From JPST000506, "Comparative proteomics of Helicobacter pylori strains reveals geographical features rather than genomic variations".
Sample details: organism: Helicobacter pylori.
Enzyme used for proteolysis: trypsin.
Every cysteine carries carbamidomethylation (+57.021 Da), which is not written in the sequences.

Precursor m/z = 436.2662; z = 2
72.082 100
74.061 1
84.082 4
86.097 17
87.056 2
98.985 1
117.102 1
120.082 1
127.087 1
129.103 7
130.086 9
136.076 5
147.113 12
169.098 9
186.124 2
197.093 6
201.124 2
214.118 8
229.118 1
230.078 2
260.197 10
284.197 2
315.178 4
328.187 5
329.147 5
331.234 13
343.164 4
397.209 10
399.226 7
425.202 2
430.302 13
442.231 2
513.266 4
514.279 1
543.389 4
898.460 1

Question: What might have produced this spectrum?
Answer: VNDIVAIK - 99%

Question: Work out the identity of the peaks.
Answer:
72.082	V immonium
84.082	K-NH3 immonium
86.097	L/I immonium
87.056	N immonium
129.103	y1-H2O
130.086	y1-NH3
147.113	y1
186.124	a2
197.093	b2-NH3
201.124	internal DI-CO
214.118	b2
229.118	internal DI
230.078	internal ND
260.197	y2
284.197	internal IVA
328.187	internal DIV
329.147	b3
331.234	y3
343.164	internal NDI
399.226	internal DIVA
425.202	b4-NH3
430.302	y4
442.231	b4
543.389	y5

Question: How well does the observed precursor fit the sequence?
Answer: Against the calculated m/z of 436.2660, the error is +0.4 ppm.

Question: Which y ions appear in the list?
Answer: y1, y2, y3, y4 and y5.

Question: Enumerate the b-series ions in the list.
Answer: b2, b3 and b4.

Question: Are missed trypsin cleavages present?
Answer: No missed cleavages.